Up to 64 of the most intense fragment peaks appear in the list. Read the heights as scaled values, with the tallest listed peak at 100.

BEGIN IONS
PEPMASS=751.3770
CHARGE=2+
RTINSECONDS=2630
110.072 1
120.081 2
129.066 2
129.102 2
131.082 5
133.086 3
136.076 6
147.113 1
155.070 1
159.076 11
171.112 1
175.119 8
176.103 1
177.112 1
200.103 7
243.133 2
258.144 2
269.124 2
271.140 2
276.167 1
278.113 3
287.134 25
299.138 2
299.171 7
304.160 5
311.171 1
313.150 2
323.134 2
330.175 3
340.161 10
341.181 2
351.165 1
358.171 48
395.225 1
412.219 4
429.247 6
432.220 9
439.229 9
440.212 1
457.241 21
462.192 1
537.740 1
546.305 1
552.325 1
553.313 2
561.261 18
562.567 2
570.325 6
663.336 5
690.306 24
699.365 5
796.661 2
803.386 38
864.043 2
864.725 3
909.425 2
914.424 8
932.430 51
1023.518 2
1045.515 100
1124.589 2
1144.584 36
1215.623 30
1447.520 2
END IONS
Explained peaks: 175.119 -> y1, 304.160 -> y2, 432.220 -> y3, 561.261 -> y4, 690.306 -> y5, 803.386 -> y6, 932.430 -> y7, 1045.515 -> y8, 1144.584 -> y9, 1215.623 -> y10, 159.076 -> b2, 287.134 -> b3, 358.171 -> b4, 457.241 -> b5, 570.325 -> b6, 699.365 -> b7, 914.424 -> y7-H2O, 663.336 -> y11-H2O++, 269.124 -> b3-H2O, 340.161 -> b4-H2O, 439.229 -> b5-H2O, 440.212 -> b5-NH3, 131.082 -> a2, 330.175 -> a4, 429.247 -> a5, 171.112 -> internal AV, 200.103 -> internal AQ, 243.133 -> internal LE, 271.140 -> internal AQA, 299.171 -> internal QAV
Plausible peptides: {"SAQAVLELEEQER": "99%"}
PTMs: none
Molecular formula: C62H104N18O25
Calculated mass: 1500.7420 Da
Precursor error: -1.7 ppm
Explained intensity: 88%
Protein match: RIB43A-like with coiled-coils protein 1 (RIBC1, Q8N443)
Position in protein: 317-329
Organism: Homo sapiens
Stretches of unproven order: S1-A2

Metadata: The sample derives from Homo sapiens. The fragmentation method was HCD.